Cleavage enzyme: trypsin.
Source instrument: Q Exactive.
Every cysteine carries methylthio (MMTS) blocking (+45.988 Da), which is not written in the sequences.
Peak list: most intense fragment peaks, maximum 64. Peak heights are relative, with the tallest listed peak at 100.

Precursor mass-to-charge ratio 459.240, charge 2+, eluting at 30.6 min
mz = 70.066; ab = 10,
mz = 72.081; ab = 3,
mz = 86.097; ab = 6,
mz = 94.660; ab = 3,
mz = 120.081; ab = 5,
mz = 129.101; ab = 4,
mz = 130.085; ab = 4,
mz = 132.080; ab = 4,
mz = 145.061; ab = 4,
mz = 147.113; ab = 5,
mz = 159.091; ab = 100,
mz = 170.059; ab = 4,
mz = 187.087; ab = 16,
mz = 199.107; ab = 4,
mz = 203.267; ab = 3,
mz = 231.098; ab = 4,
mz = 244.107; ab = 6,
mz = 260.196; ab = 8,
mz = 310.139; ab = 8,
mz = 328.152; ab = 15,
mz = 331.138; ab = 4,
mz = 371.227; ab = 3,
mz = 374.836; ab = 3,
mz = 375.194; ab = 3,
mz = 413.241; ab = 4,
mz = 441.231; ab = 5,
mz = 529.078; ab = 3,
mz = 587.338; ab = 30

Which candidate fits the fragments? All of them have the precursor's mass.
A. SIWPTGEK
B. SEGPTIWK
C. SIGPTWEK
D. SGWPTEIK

Best fit: D

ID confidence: fairly confident
Annotation:
70.066 → P immonium
86.097 → L/I immonium
129.101 → y1-H2O
130.085 → y1-NH3
145.061 → b2
147.113 → y1
159.091 → W immonium
199.107 → int(PT)
231.098 → int(TE)
244.107 → int(GW)
260.196 → y2
310.139 → int(PTE-H2O)
328.152 → int(PTE)
331.138 → b3
371.227 → y3-H2O
441.231 → int(PTEI)
587.338 → y5